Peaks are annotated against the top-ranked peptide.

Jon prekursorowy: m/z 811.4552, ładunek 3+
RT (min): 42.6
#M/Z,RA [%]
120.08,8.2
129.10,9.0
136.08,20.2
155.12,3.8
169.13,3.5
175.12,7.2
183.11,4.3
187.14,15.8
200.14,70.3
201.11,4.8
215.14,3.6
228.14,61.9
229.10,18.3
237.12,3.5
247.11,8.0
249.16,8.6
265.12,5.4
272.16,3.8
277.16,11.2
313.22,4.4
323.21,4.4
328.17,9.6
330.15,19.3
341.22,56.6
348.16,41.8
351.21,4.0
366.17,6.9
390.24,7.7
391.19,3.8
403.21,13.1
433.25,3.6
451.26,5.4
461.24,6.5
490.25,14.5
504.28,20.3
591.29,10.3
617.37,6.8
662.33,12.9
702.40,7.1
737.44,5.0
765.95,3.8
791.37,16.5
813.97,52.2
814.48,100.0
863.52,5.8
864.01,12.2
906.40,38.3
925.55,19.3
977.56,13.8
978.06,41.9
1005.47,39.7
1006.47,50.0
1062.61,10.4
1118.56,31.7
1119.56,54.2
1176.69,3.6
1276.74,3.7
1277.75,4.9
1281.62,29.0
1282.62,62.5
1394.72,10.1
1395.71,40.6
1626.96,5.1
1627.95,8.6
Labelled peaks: 136.08 -> Imm-Y | 175.12 -> y1 | 237.12 -> a2 | 247.11 -> b2-H2O | 265.12 -> b2 | 348.16 -> b3-H2O | 366.17 -> b3 | 461.24 -> b4-H2O | 813.97 -> y16²⁺ | 814.48 -> y16²⁺ M+1 | 863.52 -> y17²⁺ | 925.55 -> y9 | 977.56 -> y19²⁺ | 1062.61 -> y10 | 1276.74 -> y12 | 1277.75 -> y12 M+1 | 1626.96 -> y16
Best match: YTTIPMVPGPVTLHPDVLAALAR
Confidence in the match: fairly confident, 90%
Modifications: none | Backbone bonds with an ion: 9 of 22 | Measured neutral mass: 2431.344 Da
Further peaks fit a co-eluting peptide: NILYLVDEATSPMR/2 at m/z 811.42, with 228.14 -> b2 | 341.22 -> b3 | 403.21 -> y3 | 490.25 -> y4 | 504.28 -> b4 | 591.29 -> y5 | 617.37 -> b5 | 662.33 -> y6 | 791.37 -> y7 | 906.40 -> y8 | 1005.47 -> y9 | 1118.56 -> y10 | 1281.62 -> y11

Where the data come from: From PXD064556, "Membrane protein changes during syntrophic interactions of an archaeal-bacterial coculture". The study's record names Nitratidesulfovibrio vulgaris str. Hildenborough and Methanococcus maripaludis S2. Conditions of this sample: material: whole cells; medium: CCMA medium, anaerobic, 37 °C; time: stationary phase. The protease used was trypsin. Acquired on Orbitrap Exploris 480 with HCD.